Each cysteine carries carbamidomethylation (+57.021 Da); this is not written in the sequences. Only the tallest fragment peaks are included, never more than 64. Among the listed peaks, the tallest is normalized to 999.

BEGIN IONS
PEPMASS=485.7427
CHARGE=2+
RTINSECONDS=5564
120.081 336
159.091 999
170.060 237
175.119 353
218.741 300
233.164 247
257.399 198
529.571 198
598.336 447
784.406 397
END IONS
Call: GEWLFYR
Confidence in the match: high
Could also be: n/a
Modified residues: none | Precursor mass error: -0.0 ppm | Backbone bonds with an ion: 3 of 6 | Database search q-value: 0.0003 | Precursor neutral mass: 969.471 Da
Fragment ions: {"159.091": "Imm-W", "598.336": "y_4", "784.406": "y_5", "175.119": "y_1", "120.081": "Imm-F"}

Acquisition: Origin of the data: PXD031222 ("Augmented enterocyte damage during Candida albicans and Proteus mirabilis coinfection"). Species listed for the study: Candida albicans and Proteus mirabilis HI4320. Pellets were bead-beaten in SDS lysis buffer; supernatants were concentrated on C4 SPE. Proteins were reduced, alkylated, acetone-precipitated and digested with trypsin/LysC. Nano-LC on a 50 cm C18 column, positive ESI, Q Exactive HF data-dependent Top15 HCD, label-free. The sample: strain: HI4320; medium: KBM cell culture medium; treatment: none (unconditioned medium); time: 5 h. Proteolytic enzyme: trypsin. Acquisition instrument: Q Exactive HF.